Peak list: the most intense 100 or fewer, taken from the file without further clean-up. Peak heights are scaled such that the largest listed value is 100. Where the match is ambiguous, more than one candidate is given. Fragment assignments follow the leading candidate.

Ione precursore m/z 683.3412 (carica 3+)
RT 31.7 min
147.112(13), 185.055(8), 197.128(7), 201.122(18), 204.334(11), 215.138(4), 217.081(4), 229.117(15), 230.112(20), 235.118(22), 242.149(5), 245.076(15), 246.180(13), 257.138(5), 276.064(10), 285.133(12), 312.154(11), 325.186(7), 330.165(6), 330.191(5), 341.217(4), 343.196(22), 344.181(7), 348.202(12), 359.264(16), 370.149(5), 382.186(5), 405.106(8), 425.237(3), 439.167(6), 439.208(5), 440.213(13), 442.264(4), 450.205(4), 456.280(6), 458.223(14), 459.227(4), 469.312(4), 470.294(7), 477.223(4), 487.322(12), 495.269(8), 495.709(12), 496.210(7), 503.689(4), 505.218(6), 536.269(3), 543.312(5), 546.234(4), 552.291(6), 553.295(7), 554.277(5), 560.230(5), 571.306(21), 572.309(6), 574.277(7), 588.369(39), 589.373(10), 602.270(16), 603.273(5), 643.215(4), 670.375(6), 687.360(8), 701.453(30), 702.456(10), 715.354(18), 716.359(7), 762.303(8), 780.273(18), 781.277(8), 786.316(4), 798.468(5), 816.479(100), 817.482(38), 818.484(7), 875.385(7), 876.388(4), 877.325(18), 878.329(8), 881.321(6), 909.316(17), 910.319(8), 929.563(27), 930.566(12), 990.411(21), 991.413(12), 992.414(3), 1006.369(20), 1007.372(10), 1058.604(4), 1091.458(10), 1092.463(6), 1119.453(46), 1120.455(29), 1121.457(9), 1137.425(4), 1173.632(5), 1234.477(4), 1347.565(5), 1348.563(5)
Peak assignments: [(147.112, "y1 +K"), (246.180, "y2 +V"), (359.264, "y3 +L"), (487.322, "y4 +Q"), (588.369, "y5 +T"), (701.453, "y6 +L"), (816.479, "y7 +D"), (929.563, "y8 +I"), (1058.604, "y9 +E"), (1173.632, "y10 +D"), (348.202, "b3 +IPH"), (495.269, "b4 +F"), (552.291, "b5 +G"), (715.354, "b6 +Y"), (875.385, "b7 +C(cam)"), (990.411, "b8 +D"), (495.709, "b8 2+"), (1119.453, "b9 +E"), (560.230, "b9 2+"), (1347.565, "b11 +ID"), (469.312, "y4-H2O"), (470.294, "y4-NH3"), (798.468, "y7-H2O"), (456.280, "y8-H2O 2+"), (330.191, "b3-H2O"), (687.360, "a6"), (1091.458, "a9"), (197.128, "internal LT-H2O"), (201.122, "internal ID-CO"), (215.138, "internal LT"), (217.081, "internal DE-CO"), (229.117, "internal ID"), (230.112, "internal TQ"), (235.118, "internal PH"), (242.149, "internal QL"), (245.076, "internal DE"), (257.138, "internal HF-CO"), (276.064, "internal C(cam)D"), (285.133, "internal HF"), (312.154, "internal DLT-H2O"), (325.186, "internal LTQ-H2O"), (330.165, "internal DLT"), (341.217, "internal QLV"), (343.196, "internal LTQ"), (382.186, "internal PHF"), (405.106, "internal C(cam)DE"), (439.208, "internal PHFG"), (442.264, "internal TQLV"), (458.223, "internal DLTQ"), (505.218, "internal HFGY"), (602.270, "internal PHFGY"), (762.303, "internal PHFGYC(cam)"), (459.227, "internal DLTQ isotope"), (496.210, "b8 2+ isotope"), (589.373, "y5 isotope"), (603.273, "internal PHFGY isotope"), (702.456, "y6 isotope"), (716.359, "b6 isotope"), (817.482, "y7 isotope"), (818.484, "y7 2nd isotope"), (876.388, "b7 isotope"), (930.566, "y8 isotope"), (991.413, "b8 isotope"), (992.414, "b8 2nd isotope"), (1092.463, "a9 isotope"), (1120.455, "b9 isotope"), (1121.457, "b9 2nd isotope"), (1348.563, "b11 isotope")]
Hits:
1) IPHFGYC(cam)DEIDLTQLVK | 0.99
Mods: carbamidomethylation on C7
Chemical formula: C93H142N22O28S
Calculated monoisotopic mass: 2047.0085 Da
Precursor error: -3.3 ppm
Matched intensity: 77%
Bond coverage: 14 of 16
Protein's organism: Mus musculus

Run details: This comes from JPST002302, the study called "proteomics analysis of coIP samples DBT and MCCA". The analysed material came from Mus musculus. Experimental condition: genotype: wild type; treatment: anti-DBT antibody pull-down. The enzyme used for digestion was trypsin. MS2 spectra: HCD, acquired on Q Exactive.